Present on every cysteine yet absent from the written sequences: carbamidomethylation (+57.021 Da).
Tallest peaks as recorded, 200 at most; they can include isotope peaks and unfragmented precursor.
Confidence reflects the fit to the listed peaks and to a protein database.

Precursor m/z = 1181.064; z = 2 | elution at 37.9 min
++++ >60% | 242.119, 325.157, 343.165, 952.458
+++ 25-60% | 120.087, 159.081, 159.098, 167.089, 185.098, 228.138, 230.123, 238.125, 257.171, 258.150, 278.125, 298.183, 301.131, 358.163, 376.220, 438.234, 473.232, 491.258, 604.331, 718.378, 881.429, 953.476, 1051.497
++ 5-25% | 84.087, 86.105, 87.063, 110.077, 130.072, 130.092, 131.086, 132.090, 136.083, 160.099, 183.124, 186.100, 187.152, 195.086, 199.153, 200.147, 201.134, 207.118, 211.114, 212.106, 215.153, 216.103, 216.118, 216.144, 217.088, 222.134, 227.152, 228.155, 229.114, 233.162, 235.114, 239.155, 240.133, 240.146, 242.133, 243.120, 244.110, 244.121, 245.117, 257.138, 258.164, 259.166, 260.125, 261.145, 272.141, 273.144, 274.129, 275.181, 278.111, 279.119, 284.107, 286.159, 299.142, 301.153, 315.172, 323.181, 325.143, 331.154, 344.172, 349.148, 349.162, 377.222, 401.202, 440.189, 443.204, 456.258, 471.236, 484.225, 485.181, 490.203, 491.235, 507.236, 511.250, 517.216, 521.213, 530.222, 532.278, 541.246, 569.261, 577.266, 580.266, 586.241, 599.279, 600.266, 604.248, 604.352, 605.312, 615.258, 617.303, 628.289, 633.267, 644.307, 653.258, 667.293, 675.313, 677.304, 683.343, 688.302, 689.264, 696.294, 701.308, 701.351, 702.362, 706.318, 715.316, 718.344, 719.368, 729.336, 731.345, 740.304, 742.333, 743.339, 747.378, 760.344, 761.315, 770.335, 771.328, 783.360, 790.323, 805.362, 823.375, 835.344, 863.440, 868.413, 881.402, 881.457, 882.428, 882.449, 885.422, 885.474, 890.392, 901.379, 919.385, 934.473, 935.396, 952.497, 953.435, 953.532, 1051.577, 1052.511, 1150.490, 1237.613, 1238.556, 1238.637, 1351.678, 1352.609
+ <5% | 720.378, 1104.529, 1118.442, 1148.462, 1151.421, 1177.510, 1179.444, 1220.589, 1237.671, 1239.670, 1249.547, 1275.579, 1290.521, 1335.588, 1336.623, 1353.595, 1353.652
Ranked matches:
- SATTLFGSGWNWATYNLDTQK (90%)
Intensity explained: 22%; From protein: Superoxide dismutase (sodB, Q5XL79); Residues: 112-132; Organism: Helicobacter pylori; Precursor neutral mass: 2360.113 Da; Order not fixed by the main ion series: S1-A2, T4-W10, N11-T14, Q20-K21
Matched peaks: [(130.09, "y(1)-NH3"), (131.09, "a(2)"), (159.08, "b(2)"), (242.12, "b(3)-H2O"), (243.12, "b(3)-H2O 13C"), (258.15, "y(2)-NH3"), (260.13, "b(3)"), (275.18, "y(2)"), (343.17, "b(4)-H2O"), (344.17, "b(4)-H2O 13C"), (349.15, "internal-FGSG"), (376.22, "y(3)"), (377.22, "y(3) 13C"), (456.26, "b(5)-H2O"), (473.23, "y(4)-H2O"), (491.24, "y(4)"), (604.33, "y(5)"), (677.30, "y(11)^2"), (701.35, "y(6)-NH3"), (702.36, "y(6)-NH3 13C"), (718.38, "y(6)"), (747.38, "b(8)-H2O"), (863.44, "y(7)-H2O"), (881.43, "y(7)"), (882.43, "y(7) 13C"), (935.40, "y(16)-H2O^2"), (1051.50, "y(18)^2"), (1104.53, "b(11)-H2O"), (1335.59, "y(11)-H2O"), (1336.62, "y(11)-NH3"), (1353.65, "y(11)")]

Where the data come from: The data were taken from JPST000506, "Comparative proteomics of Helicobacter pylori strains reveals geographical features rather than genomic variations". Recorded for this sample: organism: Helicobacter pylori. Proteolysis was carried out with trypsin.